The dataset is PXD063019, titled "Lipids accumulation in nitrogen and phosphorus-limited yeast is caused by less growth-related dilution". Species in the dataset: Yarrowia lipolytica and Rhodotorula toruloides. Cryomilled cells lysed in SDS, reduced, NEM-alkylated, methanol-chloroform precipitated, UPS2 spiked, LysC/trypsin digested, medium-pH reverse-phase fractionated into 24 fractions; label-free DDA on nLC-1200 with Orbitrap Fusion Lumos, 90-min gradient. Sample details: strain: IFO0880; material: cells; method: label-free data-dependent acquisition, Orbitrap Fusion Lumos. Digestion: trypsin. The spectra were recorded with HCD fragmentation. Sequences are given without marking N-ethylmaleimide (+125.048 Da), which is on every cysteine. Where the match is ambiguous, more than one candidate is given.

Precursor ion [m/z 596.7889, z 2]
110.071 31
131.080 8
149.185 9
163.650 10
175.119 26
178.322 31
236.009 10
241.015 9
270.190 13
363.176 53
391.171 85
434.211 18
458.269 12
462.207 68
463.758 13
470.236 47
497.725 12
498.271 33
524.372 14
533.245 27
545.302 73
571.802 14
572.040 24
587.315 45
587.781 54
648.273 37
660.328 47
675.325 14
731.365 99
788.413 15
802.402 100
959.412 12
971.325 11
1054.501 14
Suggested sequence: VN(-nh3)GHAADSPSVR
Estimated probability: 70%
Interpreted peaks: 175.12 is y1; 458.27 is y4; 545.30 is y5; 660.33 is y6; 731.37 is y7; 802.40 is y8; 470.24 is y9^2; 391.17 is b4; 462.21 is b5; 533.25 is b6; 648.27 is b7; 363.18 is a4; 434.21 is a5; 587.78 is prec-H2O^2; 110.07 is imm. H